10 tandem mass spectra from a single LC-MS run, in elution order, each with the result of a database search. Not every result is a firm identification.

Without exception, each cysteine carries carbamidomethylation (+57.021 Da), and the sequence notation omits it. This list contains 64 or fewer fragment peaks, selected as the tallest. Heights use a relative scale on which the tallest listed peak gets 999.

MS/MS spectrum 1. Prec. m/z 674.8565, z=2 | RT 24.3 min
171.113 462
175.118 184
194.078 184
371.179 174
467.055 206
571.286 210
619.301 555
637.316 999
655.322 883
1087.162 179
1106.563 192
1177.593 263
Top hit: VAASGANVM[Oxidation]EVKR with an M+1 precursor
P(correct): 0.90
Protein match: Chaperonin GroEL (groEL, O67943)
Peak identities: y1 (175.12), y10 (1106.56), y11 (1177.59), b2 (171.11), b7 (571.29)

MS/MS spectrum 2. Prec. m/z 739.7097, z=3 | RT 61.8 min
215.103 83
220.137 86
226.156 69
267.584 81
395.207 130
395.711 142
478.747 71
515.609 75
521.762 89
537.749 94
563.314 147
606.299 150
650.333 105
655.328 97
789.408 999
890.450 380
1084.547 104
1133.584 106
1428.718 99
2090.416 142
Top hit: PKPVQQYDQGSVTPETTVSR
P(correct): 0.90
Protein match: N(4)-bis(aminopropyl)spermidine synthase (bpsA, O67635)
Peak identities: y5 (563.31), y7 (789.41), y7++ (395.21), y11 (1133.58), b2 (226.16), b8++ (478.75), b9 (1084.55), b13 (1428.72), b12-H2O++ (655.33)

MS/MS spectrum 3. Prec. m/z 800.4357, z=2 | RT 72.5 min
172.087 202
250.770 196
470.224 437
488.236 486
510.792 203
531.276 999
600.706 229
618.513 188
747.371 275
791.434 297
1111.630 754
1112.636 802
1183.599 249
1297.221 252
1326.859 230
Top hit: EEKTPSGIIIPDTAK with an M+1 precursor
P(correct): 0.60
Peak identities: y5 (531.28), y11 (1111.63), b4 (488.24), b4-H2O (470.22), prec-NH3++ (791.43), y11 13C (1112.64)

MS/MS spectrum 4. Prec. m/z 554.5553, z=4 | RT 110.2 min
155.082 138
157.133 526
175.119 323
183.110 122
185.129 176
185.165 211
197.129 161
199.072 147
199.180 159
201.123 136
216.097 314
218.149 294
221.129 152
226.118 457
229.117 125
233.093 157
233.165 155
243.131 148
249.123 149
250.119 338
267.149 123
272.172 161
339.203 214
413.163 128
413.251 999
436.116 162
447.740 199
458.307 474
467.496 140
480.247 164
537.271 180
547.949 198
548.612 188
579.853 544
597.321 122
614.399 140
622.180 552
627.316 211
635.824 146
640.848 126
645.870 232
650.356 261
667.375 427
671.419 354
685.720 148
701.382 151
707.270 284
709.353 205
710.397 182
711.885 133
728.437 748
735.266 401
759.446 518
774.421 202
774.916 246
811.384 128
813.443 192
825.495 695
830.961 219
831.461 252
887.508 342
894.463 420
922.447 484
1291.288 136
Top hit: TNPQIIEEMTGIKPYKVPR with an M+1 precursor
P(correct): 0.90
Protein match: ATP-dependent dethiobiotin synthetase BioD (bioD, O66832)
Peak identities: y1 (175.12), y2 (272.17), y6 (759.45), y10++ (579.85), y13++ (774.42), y14++ (830.96), y15++ (887.51), b2 (216.10), b6 (667.38), y12-NH3++ (701.38), b2-NH3 (199.07), b5-NH3 (537.27), b6-NH3 (650.36), int PQI (339.20), y13++ 13C (774.92), y14++ 13C (831.46)

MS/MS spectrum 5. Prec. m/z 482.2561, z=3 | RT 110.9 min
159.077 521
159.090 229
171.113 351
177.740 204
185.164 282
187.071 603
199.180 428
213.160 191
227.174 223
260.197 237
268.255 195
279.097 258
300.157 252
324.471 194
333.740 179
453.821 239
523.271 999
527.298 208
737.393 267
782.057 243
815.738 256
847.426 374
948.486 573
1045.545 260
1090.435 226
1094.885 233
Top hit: GELVPTFDFYKK with an M+1 precursor
P(correct): 0.90
Protein match: Glutamate ammonia ligase adenylyl-transferase (glnE, O67651)
Peak identities: y6 (847.43), y7 (948.49), y8 (1045.55), y8++ (523.27), b2 (187.07), b3 (300.16), a2 (159.08), int LV-CO (185.16), int LV (213.16)

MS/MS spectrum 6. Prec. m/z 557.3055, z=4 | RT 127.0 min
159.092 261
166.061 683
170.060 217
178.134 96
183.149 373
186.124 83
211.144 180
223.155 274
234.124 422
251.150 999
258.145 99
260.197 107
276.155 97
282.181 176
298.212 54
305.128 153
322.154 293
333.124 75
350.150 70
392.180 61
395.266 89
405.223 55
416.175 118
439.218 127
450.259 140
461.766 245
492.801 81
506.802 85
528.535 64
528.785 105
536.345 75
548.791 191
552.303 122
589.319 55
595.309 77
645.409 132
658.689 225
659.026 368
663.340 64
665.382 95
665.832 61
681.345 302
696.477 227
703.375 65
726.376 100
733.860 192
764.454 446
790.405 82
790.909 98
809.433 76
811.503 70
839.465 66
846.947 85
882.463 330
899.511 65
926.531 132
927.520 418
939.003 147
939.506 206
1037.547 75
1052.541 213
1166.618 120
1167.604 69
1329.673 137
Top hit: IHPLALLHYEDLKELYEK with an M+2 precursor
P(correct): 0.99
Protein match: Phosphoenolpyruvate synthase (ppsA, O67899)
Peak identities: y2 (276.16), y3 (439.22), y4 (552.30), y5 (681.35), y6 (809.43), y6++ (405.22), y7++ (461.77), y8 (1037.55), y11++ (733.86), y12++ (790.41), y13++ (846.95), y14++ (882.46), y15++ (939.00), y16+++ (658.69), y17++++ (528.54), b2 (251.15), b6 (645.41), y2-H2O (258.15), y5-H2O (663.34), a2 (223.16), int PLA (282.18), int LAL (298.21), int PLAL (395.27), y17++++ 13C (528.79), y16+++ 13C (659.03), y12++ 13C (790.91), y15++ 13C (939.51)

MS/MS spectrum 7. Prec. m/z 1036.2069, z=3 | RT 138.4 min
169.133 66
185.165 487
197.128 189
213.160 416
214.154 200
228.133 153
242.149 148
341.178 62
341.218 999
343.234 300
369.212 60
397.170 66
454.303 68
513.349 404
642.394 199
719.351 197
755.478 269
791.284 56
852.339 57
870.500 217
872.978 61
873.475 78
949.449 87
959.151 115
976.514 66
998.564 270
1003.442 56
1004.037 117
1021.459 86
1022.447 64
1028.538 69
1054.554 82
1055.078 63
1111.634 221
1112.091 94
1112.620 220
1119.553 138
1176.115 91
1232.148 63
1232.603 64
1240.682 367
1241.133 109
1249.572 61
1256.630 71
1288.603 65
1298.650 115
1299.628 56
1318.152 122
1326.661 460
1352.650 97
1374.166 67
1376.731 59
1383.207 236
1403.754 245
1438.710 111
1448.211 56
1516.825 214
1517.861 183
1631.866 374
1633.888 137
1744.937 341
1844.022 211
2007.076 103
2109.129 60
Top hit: LVQIGDEENTYVIDLYEIQDIEPLRK with an M+1 precursor
P(correct): 0.99
Protein match: DNA polymerase I (polA, O67779)
Peak identities: y4 (513.35), y5 (642.39), y6 (755.48), y7 (870.50), y8 (998.56), y9 (1111.63), y10 (1240.68), y11 (1403.75), y12 (1516.83), y13 (1631.87), y14 (1744.94), y14++ (872.98), y15 (1844.02), y16 (2007.08), y16++ (1004.04), y17++ (1054.55), y19++ (1176.12), y22++ (1326.66), y23++ (1383.21), b2 (213.16), b3 (341.22), b4 (454.30), y22-NH3++ (1318.15), y24-NH3++ (1438.71), a2 (185.17), int QI-CO (214.15), int VQ (228.13), int QI (242.15), y14++ 13C (873.48)

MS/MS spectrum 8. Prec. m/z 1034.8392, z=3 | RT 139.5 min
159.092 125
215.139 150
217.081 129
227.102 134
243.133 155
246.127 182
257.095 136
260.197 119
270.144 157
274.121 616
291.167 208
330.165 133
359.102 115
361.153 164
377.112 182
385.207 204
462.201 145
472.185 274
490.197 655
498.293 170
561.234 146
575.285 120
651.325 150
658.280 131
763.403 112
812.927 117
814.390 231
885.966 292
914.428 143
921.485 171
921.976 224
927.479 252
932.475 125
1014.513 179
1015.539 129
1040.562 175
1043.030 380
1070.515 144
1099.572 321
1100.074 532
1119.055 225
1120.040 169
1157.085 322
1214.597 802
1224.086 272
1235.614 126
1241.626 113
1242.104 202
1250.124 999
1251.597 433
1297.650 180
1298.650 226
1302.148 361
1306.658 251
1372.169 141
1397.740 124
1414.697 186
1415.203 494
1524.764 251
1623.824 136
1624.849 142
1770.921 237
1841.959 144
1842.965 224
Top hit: LCSEIAN[Deamidated]DLGWAFVNINIRPYYAEGSK with an M+1 precursor
P(correct): 0.90
Protein match: Threonine synthase (thrC1, O66864)
Peak identities: y3 (291.17), y5++ (246.13), y8 (914.43), y9 (1070.52), y11 (1297.65), y13 (1524.76), y14 (1623.82), y15 (1770.92), y15++ (885.97), y16 (1841.96), y16++ (921.49), y17++ (1014.51), y18++ (1043.03), y19++ (1099.57), y20++ (1157.09), y21++ (1214.60), y22++ (1250.12), y23++ (1306.66), y25++ (1414.70), b2 (274.12), b3 (361.15), b4 (490.20), y22-NH3++ (1241.63), b4-H2O (472.19), a4 (462.20), int EI-CO (215.14), int SE (217.08), int EI (243.13), int SEI (330.17), int CSE-H2O (359.10), int CSE (377.11), W immonium (159.09), y19++ 13C (1100.07), y11 13C (1298.65), y25++ 13C (1415.20), y16 13C (1842.97)

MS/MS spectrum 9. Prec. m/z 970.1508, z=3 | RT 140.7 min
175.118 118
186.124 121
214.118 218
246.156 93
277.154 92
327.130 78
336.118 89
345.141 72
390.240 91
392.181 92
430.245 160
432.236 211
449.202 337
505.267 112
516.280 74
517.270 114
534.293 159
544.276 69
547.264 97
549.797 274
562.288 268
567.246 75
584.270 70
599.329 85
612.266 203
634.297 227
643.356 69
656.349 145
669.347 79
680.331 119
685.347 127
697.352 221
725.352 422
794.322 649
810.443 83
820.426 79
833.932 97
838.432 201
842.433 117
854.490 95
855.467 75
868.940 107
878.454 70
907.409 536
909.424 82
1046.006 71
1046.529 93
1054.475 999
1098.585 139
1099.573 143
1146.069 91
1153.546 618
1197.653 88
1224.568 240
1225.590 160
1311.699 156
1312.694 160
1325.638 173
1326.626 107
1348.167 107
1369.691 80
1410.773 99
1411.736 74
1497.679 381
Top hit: VNPFGKPITIEDVGDTAVFLCSDWAR with an M+1 precursor
P(correct): 0.99
Protein match: Enoyl-[acyl-carrier-protein] reductase [NADH] FabI (fabI, O67505)
Peak identities: y1 (175.12), y2 (246.16), y3 (432.24), y4 (547.26), y5 (634.30), y6 (794.32), y7 (907.41), y8 (1054.48), y9 (1153.55), y10 (1224.57), y11 (1325.64), y13 (1497.68), y22++ (1225.59), b2 (214.12), b6 (643.36), b12 (1311.70), b12++ (656.35), b13 (1410.77), b16++ (842.43), b16-NH3++ (833.93), b17-H2O++ (868.94), a2 (186.12), int GDTA (345.14), int PFGK (430.25), int PITIED (669.35), b12 13C (1312.69)

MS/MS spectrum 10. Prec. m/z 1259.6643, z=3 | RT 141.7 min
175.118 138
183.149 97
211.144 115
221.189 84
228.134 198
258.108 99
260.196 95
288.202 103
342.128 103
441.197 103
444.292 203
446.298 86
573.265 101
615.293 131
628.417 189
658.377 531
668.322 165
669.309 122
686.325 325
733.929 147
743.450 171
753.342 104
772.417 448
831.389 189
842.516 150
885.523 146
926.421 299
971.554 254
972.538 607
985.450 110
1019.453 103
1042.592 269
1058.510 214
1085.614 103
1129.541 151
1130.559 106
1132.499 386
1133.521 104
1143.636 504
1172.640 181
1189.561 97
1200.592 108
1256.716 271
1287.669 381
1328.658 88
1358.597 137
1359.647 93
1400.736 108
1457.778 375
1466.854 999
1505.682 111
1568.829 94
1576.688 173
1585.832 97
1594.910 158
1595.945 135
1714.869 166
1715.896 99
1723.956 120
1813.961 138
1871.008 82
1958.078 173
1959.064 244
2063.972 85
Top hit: VQPDEVYNLAAQSFVGVSFEQPILTAEVDAIGVLR with an M+2 precursor
P(correct): 0.99
Protein match: GDP-mannose 4,6-dehydratase (rfbD, O67175)
Peak identities: y1 (175.12), y2 (288.20), y4 (444.29), y6 (628.42), y7 (743.45), y8 (842.52), y9 (971.55), y10 (1042.59), y11 (1143.64), y12 (1256.72), y14 (1466.85), y14++ (733.93), y15 (1594.91), y16 (1723.96), y17 (1871.01), y18 (1958.08), b2 (228.13), b6 (668.32), b7 (831.39), b9 (1058.51), b10 (1129.54), b11 (1200.59), b12 (1328.66), int PI-CO (183.15), int PI (211.14), int EQ (258.11), int PDE (342.13), int PDEV (441.20)

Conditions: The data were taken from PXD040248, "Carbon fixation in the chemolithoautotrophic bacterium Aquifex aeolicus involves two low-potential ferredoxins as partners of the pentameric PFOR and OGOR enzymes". Taxon: Aquifex aeolicus. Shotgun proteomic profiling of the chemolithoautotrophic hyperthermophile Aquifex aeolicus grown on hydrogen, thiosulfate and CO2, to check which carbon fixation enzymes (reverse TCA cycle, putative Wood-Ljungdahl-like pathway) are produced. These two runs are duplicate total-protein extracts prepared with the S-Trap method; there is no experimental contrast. The sample was digested using trypsin. Precursors were fragmented using HCD; instrument: Q Exactive.